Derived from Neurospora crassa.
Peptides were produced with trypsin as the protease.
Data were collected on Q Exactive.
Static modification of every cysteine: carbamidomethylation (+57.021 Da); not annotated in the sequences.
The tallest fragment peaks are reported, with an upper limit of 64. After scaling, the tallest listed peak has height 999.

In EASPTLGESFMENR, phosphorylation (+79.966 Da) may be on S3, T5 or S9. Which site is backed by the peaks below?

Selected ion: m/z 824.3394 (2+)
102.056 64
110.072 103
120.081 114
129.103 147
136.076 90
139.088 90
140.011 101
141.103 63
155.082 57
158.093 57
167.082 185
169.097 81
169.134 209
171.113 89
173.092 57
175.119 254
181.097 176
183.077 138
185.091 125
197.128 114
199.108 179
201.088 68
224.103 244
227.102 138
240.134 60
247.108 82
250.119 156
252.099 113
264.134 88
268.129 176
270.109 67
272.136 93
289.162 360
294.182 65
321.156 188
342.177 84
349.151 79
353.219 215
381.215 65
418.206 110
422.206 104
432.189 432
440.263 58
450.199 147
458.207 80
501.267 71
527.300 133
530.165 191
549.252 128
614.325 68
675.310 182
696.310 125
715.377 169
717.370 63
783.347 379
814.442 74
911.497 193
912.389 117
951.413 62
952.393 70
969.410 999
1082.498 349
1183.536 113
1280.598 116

The site that agrees with y10+ at 1183.536 and y11+ at 1280.598 is S3 and not T5. Putting the modification on S3 matches y6+ at 783.347, y8+ at 969.410 and y9+ at 1082.498; putting it on S9 does not. The site is S3: EAS[Phospho]PTLGESFMENR.

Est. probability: 0.99
What each peak is:
- 102.06: a1+
- 120.08: imm(F)
- 158.09: y1-NH3+
- 171.11: internal-LG
- 173.09: a2+
- 175.12: y1+
- 181.10: internal-PT-H2O
- 183.08: b2-H2O+
- 199.11: internal-PT
- 201.09: b2+
- 270.11: b3-H3PO4+
- 272.14: y2-NH3+
- 289.16: y2+
- 418.21: y3+
- 549.25: y4+
- 675.31: y12-H3PO4++
- 696.31: y5+
- 783.35: y6+
- 912.39: y7+
- 952.39: y8-NH3+
- 969.41: y8+
- 1082.50: y9+
- 1183.54: y10+
- 1280.60: y11+